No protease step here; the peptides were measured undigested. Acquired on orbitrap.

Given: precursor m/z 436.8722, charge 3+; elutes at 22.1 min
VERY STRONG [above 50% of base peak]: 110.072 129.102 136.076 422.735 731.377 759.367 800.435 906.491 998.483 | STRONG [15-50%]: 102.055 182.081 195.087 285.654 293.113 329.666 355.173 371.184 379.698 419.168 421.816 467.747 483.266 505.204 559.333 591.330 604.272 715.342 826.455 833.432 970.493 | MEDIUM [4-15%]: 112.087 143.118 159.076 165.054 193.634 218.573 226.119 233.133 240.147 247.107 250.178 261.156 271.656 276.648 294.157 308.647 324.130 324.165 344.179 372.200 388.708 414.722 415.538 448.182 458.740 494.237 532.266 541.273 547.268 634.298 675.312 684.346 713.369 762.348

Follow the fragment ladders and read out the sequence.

Converting the precursor at m/z 436.8722 (3+) to neutral mass gives 1307.595 Da.

For the y series, read from the C-terminus and start from water plus a proton (19.018):
y1 182.081: +163.063 = Y
y3 448.182: +266.101 = tentatively E + H, order unknown
y4 505.204: +57.022 = G
y5 604.272: +99.068 = V
y6 675.312: +71.040 = A
y7 762.348: +87.036 = S
MH+ - last y ion: 546.25 = a gap, left open

Series: b; read from: N-terminus; start: a proton (1.007):
b 419.168: +418.161 = a gap, left open
b 547.268: +128.100 = K
b 634.298: +87.030 = S
b 998.483: +364.185 = a gap, left open
Remainder from the last b ion to MH+ minus water: 292.11 = tentatively E + Y, order unknown

Joining the ladders at b 998.483 and y 448.182: 137.06 = H
Joining the ladders at b 998.483 and y 182.081: 129.05 = E

From these steps alone: {418.161}KSAVGHEY.

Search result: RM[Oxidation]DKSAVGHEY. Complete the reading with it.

Gap 418.161 -> RM[Oxidation]D (418.163)
Whole peptide: calculated 1307.593 Da, measured 1307.595.

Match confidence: firm
Peak labels: 998.483: b9, 110.072: immonium H, 136.076: immonium Y, 355.173: b3-CH4SO, 604.272: y5, 293.113: y2-H2O, 483.266: b4-CH4SO, 970.493: a9, 102.055: immonium E, 505.204: y4, 182.081: y1, 419.168: b3, 762.348: y7, 547.268: b4, 240.147: b2-CH4SO, 294.157: int(VGH), 448.182: y3, 675.312: y6, 324.130: int(GHE), 415.538: precursor-CH4SO(3+), 308.647: b5-H2O(2+), 112.087: immonium R-NH3, 634.298: b5